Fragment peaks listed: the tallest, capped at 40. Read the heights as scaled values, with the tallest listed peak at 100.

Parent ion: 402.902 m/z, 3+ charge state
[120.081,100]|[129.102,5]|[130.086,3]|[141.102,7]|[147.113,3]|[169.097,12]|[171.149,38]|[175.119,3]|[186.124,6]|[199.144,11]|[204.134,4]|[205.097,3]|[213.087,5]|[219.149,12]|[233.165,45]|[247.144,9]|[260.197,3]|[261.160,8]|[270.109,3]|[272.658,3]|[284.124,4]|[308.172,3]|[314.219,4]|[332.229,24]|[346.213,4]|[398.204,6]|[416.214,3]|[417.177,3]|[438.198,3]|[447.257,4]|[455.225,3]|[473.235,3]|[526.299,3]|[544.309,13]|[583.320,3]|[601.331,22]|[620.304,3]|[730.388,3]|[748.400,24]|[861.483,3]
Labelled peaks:
120.081  Imm-F
233.165  int. FI-CO
171.149  a2
332.229  y2
748.400  y6
601.331  y5
544.309  y4
219.149  int. VF-CO
199.144  b2
247.144  int. VF
261.160  int. FI
398.204  int. PDK(+57.02)
213.087  int. PD
129.102  y1-H2O
346.213  b3
314.219  y2-H2O
447.257  y3
455.225  int. GPDK(+57.02)
270.109  int. GPD
861.483  y7
147.113  y1
130.086  y1-NH3
730.388  y6-H2O
583.320  y5-H2O
272.658  y4^2
417.177  int. FGPD
526.299  y4-H2O
205.097  int. FG
Best hit: VVFIFGPDK(+57.02)K, 0.75

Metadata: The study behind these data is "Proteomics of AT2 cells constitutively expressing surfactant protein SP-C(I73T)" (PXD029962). This sample is of Mus musculus origin. Sample details: strain: C57BL/6J; material: isolated lung alveolar type 2 cells; genotype: Sftpc I73T knock-in with Emc3 deletion in AT2 cells (I73T/CreERT;Emc3 flox/flox). The peptides come from proteins digested with trypsin. Acquisition details: instrument Q Exactive HF, fragmentation HCD.